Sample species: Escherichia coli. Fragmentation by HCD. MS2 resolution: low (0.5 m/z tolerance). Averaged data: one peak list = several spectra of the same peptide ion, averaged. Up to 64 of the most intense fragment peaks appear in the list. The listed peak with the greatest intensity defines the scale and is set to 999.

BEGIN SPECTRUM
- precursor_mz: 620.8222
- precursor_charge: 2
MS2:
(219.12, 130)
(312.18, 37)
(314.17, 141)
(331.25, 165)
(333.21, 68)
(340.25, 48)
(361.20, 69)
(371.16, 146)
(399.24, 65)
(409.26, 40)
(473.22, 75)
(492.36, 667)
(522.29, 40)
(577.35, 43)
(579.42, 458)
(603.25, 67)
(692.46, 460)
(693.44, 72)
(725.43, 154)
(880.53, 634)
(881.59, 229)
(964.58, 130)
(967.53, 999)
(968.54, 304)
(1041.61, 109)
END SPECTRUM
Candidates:
- AAMSGMLSPEL[Label:13C(6)]K - 90%
Mods: a heavy SILAC label on L11; Molecular formula: C46[13C]6H91N13O17S2; Calculated mass: 1239.6299 Da; Source protein: Translation initiation factor IF-2 (infB, P0A705); Protein positions: 780-791
Peak identities:
* 492.36 = y4
* 579.42 = y5 +S
* 692.46 = y6 +L
* 880.53 = y8 +GM
* 967.53 = y9 +S
* 361.20 = b4
* 333.21 = a4
* 693.44 = y6 M+1
* 881.59 = y8 M+1
* 968.54 = y9 M+1